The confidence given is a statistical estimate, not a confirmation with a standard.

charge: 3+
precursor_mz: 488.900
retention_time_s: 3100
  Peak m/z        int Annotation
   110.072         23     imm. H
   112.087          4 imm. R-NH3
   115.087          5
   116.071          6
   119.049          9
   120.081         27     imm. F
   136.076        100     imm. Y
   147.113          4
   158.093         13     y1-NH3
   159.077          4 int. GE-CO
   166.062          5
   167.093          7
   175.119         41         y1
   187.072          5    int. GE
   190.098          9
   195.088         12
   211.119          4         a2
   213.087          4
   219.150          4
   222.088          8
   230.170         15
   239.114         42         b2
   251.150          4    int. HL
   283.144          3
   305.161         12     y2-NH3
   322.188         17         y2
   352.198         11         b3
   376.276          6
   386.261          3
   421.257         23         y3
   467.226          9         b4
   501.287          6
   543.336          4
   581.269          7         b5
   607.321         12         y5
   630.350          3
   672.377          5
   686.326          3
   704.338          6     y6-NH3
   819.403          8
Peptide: THLDNYNGEVFR, 0.99
Modifications: none
Protein match: Large ribosomal subunit protein mL37 (mRpL37, Q9VGW9)
Location: 388-399
Taxon: Drosophila melanogaster
Measured neutral mass: 1463.678 Da

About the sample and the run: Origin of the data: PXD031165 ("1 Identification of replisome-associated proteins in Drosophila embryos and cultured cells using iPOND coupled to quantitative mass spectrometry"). Source organism: Drosophila melanogaster. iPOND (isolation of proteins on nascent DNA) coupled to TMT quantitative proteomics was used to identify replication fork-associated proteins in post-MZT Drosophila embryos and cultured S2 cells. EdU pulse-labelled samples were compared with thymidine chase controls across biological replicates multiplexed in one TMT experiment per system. Sample details: extract: iPOND streptavidin pull-down of EdU-labelled nascent chromatin; multiplexed conditions: EdU pulse and thymidine chase replicates. Digestion enzyme: trypsin. Fragmentation used: HCD.